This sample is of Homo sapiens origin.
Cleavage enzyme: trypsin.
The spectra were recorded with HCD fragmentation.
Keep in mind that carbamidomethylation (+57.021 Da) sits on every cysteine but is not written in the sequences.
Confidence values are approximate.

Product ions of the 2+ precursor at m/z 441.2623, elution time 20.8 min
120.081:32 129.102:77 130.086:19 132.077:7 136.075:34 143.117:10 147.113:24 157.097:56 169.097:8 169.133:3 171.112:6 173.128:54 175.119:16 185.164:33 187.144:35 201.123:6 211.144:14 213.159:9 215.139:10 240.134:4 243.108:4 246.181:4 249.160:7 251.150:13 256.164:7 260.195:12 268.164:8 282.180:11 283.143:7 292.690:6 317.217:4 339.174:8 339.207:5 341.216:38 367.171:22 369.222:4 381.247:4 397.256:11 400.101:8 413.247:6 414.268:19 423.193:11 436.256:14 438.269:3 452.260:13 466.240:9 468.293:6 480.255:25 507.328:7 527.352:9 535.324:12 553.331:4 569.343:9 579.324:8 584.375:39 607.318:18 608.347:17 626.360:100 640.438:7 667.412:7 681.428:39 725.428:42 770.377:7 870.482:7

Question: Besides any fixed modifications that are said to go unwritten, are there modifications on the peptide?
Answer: Yes. The peptide carries the following: carbamylation on the N-terminus.

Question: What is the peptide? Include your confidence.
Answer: (carb)-LVGTAHLK - 0.99

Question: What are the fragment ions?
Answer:
a1+: 129.102
y1-NH3+: 130.086
y1+: 147.113
b1+: 157.097
b2+: 256.164
y2+: 260.195
int GTAH: 367.171
y3+: 397.256
y4+: 468.293
y5+: 569.343
y6-H2O+: 608.347
y6+: 626.360
y7+: 725.428